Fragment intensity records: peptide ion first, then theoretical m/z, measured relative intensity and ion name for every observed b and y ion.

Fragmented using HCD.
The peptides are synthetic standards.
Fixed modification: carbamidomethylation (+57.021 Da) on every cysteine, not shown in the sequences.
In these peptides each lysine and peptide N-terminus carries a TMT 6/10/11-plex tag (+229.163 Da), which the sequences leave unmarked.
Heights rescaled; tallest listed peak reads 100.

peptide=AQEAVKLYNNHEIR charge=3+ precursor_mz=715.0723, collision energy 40
[175.119 100] = y1, [288.203 67] = y2, [301.207 33] = b1, [417.246 5] = y3, [429.266 19] = b2,
[543.340 41] = b6^2+, [554.305 15] = y4, [558.308 37] = b3, [599.882 20] = b7^2+, [629.346 36] = b4,
[668.347 13] = y5, [681.413 14] = b8^2+, [708.401 10] = y9^2+, [728.414 23] = b5, [738.435 25] = b9^2+,
[757.936 5] = y10^2+, [793.454 10] = y11^2+, [795.456 43] = b10^2+, [863.986 5] = b11^2+, [945.454 15] = y7,
[985.049 12] = b13^2+, [1058.538 16] = y8

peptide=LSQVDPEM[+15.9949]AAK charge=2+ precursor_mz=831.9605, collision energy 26
[343.254 15] = b1, [376.276 11] = y1, [430.286 7] = b2, [447.313 6] = y2, [518.350 5] = y3,
[558.345 11] = b3, [657.413 14] = b4, [665.385 3] = y4, [772.440 100] = b5, [891.481 56] = y6,
[998.536 4] = b7, [1006.508 7] = y7, [1105.576 3] = y8, [1145.571 1] = b8, [1216.608 2] = b9,
[1233.635 1] = y9, [1287.645 2] = b10, [1320.667 6] = y10

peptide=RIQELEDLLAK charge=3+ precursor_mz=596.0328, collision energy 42
[193.639 3] = b1^2+, [314.211 5] = b3^2+, [376.276 36] = y1, [378.732 21] = b4^2+, [386.271 5] = b1,
[435.274 7] = b5^2+, [447.313 56] = y2, [499.355 2] = b2, [499.795 14] = b6^2+, [557.309 100] = b7^2+,
[560.397 30] = y3, [613.851 11] = b8^2+, [627.414 1] = b3, [670.393 4] = b9^2+, [673.481 11] = y4,
[756.457 5] = b4, [788.508 7] = y5, [869.541 1] = b5, [917.551 3] = y6, [998.583 2] = b6,
[1113.610 20] = b7, [1226.694 3] = b8, [1339.778 1] = b9

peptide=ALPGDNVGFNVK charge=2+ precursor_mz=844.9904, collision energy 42
[301.207 100] = b1, [376.276 28] = y1, [414.291 38] = b2, [475.344 10] = y2, [568.366 2] = b4,
[589.387 9] = y3, [683.393 9] = b5, [736.456 3] = y4, [793.477 9] = y5, [797.435 6] = b6,
[892.545 2] = y6, [896.504 1] = b7, [953.525 2] = b8, [1006.588 3] = y7, [1214.637 1] = b10,
[1275.689 2] = y10

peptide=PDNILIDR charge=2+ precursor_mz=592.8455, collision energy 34
[175.119 100] = y1, [290.146 6] = y2, [403.230 3] = y3, [442.250 37] = b2, [516.314 4] = y4,
[556.293 18] = b3, [629.398 4] = y5, [669.377 29] = b4, [743.441 27] = y6, [782.461 23] = b5,
[858.468 3] = y7, [895.545 8] = b6, [1010.572 29] = b7

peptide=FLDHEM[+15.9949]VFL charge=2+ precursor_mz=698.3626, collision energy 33
[279.170 4] = y2, [371.708 9] = b4^2+, [436.229 37] = b5^2+, [490.323 1] = b2, [509.747 100] = b6^2+,
[510.247 35] = y8^2+, [559.281 35] = b7^2+, [605.350 9] = b3, [632.815 6] = b8^2+, [742.409 6] = b4,
[871.451 5] = b5, [1018.487 1] = b6

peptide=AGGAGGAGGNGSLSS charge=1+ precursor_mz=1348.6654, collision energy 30
[301.207 31] = b1, [358.229 26] = b2, [415.250 31] = b3, [486.287 80] = b4, [543.309 36] = b5,
[600.330 74] = b6, [671.367 100] = b7, [728.389 55] = b8, [785.410 46] = b9, [899.453 84] = b10,
[956.475 41] = b11, [1043.507 96] = b12, [1156.591 77] = b13, [1243.623 56] = b14

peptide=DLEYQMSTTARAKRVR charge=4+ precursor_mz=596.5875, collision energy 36
[175.119 28] = y1, [274.187 3] = y2, [345.197 13] = b1, [429.795 2] = y5^2+, [430.288 6] = y3,
[458.281 21] = b2, [458.955 3] = y10^3+, [502.635 5] = y11^3+, [543.365 2] = y7^2+, [545.321 5] = y12^3+,
[587.324 100] = b3, [599.675 7] = y13^3+, [644.412 11] = y9^2+, [680.384 10] = y15^3+, [687.928 28] = y10^2+,
[704.054 3] = b14^3+, [737.077 23] = b15^3+, [750.387 32] = b4, [753.448 23] = y11^2+, [817.478 13] = y12^2+,
[878.446 17] = b5, [963.531 3] = y14^2+

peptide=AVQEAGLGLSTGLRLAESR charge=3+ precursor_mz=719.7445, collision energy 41
[175.119 42] = y1, [262.151 100] = y2, [301.207 49] = b1, [400.276 44] = b2, [451.264 7] = y8^2+,
[462.231 8] = y4, [528.334 28] = b3, [575.315 13] = y5, [630.357 8] = y12^2+, [657.377 37] = b4,
[715.410 11] = y14^2+, [728.414 19] = b5, [750.928 25] = y15^2+, [785.435 64] = b6, [791.959 7] = b14^2+,
[815.450 15] = y16^2+, [879.479 13] = y17^2+, [898.520 12] = b7, [929.013 15] = y18^2+, [948.541 11] = b17^2+,
[955.541 23] = b8, [992.057 8] = b18^2+, [1002.569 14] = y9

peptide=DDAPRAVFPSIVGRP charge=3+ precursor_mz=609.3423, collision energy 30
[116.071 7] = y1, [345.197 10] = b1, [363.219 6] = y7^2+, [392.711 16] = b5^2+, [436.753 5] = y8^2+,
[460.224 63] = b2, [477.764 2] = b7^2+, [531.261 6] = b3, [551.298 8] = b8^2+, [599.825 4] = b9^2+,
[628.378 4] = y6, [643.341 9] = b10^2+, [648.383 6] = y12^2+, [683.901 100] = y13^2+, [699.883 17] = b11^2+,
[725.430 23] = y7, [741.415 17] = y14^2+, [749.417 6] = b12^2+, [777.927 3] = b13^2+, [872.499 6] = y8,
[971.567 3] = y9, [1042.604 4] = y10